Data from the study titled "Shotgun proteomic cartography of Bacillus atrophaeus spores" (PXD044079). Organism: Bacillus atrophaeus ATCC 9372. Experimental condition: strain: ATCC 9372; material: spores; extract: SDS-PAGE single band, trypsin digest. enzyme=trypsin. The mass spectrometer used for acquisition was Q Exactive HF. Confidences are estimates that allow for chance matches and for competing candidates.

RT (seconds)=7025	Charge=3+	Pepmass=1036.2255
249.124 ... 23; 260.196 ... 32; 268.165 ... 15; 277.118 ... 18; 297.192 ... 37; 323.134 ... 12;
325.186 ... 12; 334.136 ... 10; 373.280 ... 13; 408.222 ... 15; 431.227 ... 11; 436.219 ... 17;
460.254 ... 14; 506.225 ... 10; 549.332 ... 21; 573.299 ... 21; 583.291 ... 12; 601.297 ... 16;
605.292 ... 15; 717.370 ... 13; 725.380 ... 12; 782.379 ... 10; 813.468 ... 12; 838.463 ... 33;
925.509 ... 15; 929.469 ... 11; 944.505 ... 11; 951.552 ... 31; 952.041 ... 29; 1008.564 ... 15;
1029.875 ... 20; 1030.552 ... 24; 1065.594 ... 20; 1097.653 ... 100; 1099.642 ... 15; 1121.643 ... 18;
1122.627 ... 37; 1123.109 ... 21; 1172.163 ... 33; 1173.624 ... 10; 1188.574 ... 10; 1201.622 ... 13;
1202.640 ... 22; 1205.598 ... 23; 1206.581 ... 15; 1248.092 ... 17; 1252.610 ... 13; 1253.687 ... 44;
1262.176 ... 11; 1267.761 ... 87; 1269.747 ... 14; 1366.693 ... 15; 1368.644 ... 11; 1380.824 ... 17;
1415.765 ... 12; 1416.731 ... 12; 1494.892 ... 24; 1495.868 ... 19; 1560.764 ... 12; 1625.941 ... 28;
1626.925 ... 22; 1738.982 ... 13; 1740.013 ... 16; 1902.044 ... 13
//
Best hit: FEGPGLYVDNIYIMNIGLPEKQELILK
Reliability: 0.99
Elemental formula: C145H228N32O41S; Mass error: +2.8 ppm; Bond coverage: 14 of 26; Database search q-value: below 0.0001; Protein match: YIEGIA domain-containing protein (BATR1942_09300, A0ABN3ZDC6); Organism: Bacillus atrophaeus; Observed mass: 3105.655 Da; Residues whose order the peaks leave open: F1-E2, P4-L6, D9-I11, G17-L18, P19-L24, L26-K27
Fragment annotation: a2 = 249.124; y2 = 260.196; internal PGL = 268.165; b2 = 277.118; internal GPGL = 325.186; b3 = 334.136; y3 = 373.280; internal PGLY = 431.227; internal DNIY = 506.225; y9^2+ = 549.332; a6 = 573.299; b6-H2O = 583.291; b6 = 601.297; internal PEKQEL = 725.380; y14^2+ = 813.468; y16^2+ = 951.552; p-NH3^3+ = 1030.552; y9 = 1097.653; y19^2+ = 1122.627; y20^2+ = 1172.163; b11-NH3 = 1188.574; b11 = 1205.598; y21^2+ = 1253.687; y11 = 1267.761; b12 = 1368.644; y12 = 1380.824; y25^2+ = 1415.765; y13 = 1494.892; y14 = 1625.941; y15 = 1738.982; y16 = 1902.044